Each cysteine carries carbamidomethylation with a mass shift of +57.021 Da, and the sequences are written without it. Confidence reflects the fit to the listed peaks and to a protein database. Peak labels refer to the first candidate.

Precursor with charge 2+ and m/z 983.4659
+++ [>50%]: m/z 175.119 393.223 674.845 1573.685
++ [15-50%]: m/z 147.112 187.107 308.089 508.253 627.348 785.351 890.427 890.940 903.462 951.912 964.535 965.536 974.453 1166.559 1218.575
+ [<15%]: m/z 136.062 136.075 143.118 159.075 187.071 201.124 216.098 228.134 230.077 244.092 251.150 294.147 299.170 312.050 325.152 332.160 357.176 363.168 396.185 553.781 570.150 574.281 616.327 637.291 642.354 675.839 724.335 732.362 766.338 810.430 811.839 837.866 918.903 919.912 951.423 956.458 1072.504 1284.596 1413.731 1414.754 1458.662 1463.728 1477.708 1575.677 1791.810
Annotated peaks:
159.075	a2
175.119	y1
187.071	b2
216.098	internal SQ
393.223	y3
508.253	y4
553.781	y9^2
637.291	y5
674.845	y11^2
732.362	y12^2
766.338	y6
890.427	y15^2
974.453	precursor-H2O^2
1218.575	y10-NH3
1458.662	b13
1463.728	y12
1573.685	b14
1791.810	b16
Sequences that fit:
1) GESQTDIEIAREEDFAR (confidence 99%)
Elemental formula: C81H128N24O33; Monoisotopic mass: 1964.9076 Da; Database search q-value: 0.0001; Species: Danio rerio; Observed mass: 1964.917 Da; Residues the ladder does not order: G1-E2, S3-T5, I7-E8, I9-R11, F15-A16

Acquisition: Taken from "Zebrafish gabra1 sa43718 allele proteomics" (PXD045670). Biological source: Danio rerio. Recorded for this sample: material: whole brain homogenate. Digestion: trypsin. Spectra from Q Exactive.